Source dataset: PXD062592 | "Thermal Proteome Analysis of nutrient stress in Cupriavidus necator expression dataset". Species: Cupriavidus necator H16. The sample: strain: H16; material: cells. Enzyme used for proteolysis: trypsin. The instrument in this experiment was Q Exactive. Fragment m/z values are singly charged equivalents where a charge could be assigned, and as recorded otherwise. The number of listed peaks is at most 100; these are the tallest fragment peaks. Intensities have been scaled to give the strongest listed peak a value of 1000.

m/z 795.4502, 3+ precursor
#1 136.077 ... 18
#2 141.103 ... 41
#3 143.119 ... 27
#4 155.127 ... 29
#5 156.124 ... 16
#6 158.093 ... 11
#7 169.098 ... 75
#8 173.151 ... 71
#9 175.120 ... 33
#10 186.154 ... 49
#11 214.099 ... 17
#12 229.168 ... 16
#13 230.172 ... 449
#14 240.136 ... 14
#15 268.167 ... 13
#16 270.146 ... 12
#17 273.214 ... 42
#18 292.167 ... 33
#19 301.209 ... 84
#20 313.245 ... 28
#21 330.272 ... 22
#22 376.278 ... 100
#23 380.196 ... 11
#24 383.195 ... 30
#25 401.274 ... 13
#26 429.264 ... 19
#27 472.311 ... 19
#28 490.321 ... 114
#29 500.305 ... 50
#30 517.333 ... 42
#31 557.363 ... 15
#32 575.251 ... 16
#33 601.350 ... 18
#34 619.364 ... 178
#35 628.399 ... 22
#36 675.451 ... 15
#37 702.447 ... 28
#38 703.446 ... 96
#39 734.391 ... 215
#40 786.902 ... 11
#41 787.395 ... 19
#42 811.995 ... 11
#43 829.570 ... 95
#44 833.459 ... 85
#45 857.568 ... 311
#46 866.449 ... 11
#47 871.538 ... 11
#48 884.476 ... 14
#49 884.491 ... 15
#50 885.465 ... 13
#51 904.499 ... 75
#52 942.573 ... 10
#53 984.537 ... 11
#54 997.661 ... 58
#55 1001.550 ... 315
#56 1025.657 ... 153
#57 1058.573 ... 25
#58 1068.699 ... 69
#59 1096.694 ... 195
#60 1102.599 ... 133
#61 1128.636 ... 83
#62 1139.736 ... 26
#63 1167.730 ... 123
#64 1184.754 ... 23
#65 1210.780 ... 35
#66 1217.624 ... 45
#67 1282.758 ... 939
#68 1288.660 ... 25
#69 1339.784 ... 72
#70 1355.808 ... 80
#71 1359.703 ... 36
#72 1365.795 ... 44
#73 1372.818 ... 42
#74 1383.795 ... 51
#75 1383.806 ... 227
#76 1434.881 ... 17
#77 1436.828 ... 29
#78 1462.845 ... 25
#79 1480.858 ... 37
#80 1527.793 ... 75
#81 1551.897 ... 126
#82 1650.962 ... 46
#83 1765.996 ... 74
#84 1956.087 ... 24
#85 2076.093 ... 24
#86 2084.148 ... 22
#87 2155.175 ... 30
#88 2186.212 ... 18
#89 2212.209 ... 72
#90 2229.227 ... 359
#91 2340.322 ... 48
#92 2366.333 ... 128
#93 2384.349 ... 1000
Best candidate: (tmt)-AQAK(tmt)PAAADTPAVDENK(tmt)
Match probability: 0.99
Molecular formula: C95[13C]12H177N24[15N]3O33
Monoisotopic mass: 2383.3316 Da
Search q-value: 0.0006
Protein match: Lysine--tRNA ligase (lysS, Q0KCG3)
Position in protein: 7-23
Organism: Cupriavidus necator
Observed mass: 2383.329 Da
Residues whose order the peaks leave open: P5-A6
Peak labels:
m/z 376.278: y(1)
m/z 490.321: y(2)
m/z 619.364: y(3)
m/z 734.391: y(4)
m/z 833.459: y(5)
m/z 904.499: y(6)
m/z 1001.550: y(7)
m/z 1102.599: y(8)
m/z 1217.624: y(9)
m/z 1288.660: y(10)
m/z 1359.703: y(11)
m/z 1527.793: y(13)
m/z 1956.087: y(15)
m/z 2084.148: y(16)
m/z 301.209: b(1)
m/z 429.264: b(2)
m/z 500.305: b(3)
m/z 857.568: b(4)
m/z 1025.657: b(6)
m/z 1096.694: b(7)
m/z 1167.730: b(8)
m/z 1282.758: b(9)
m/z 1383.795: b(10)
m/z 1480.858: b(11)
m/z 1551.897: b(12)
m/z 1650.962: b(13)
m/z 1765.996: b(14)
m/z 601.350: y(3)-H2O
m/z 1365.795: b(10)-H2O
m/z 1462.845: b(11)-H2O
m/z 273.214: a(1)
m/z 401.274: a(2)
m/z 472.311: a(3)
m/z 829.570: a(4)
m/z 997.661: a(6)
m/z 1068.699: a(7)
m/z 1139.736: a(8)
m/z 1355.808: a(10)
m/z 2384.349: parent
m/z 141.103: internal PA-CO
m/z 169.098: internal PA
m/z 240.136: internal PAA
m/z 268.167: internal PAV
m/z 270.146: internal TPA
m/z 383.195: internal PAVD
m/z 557.363: internal QAK(tmt)
m/z 230.172: intact tag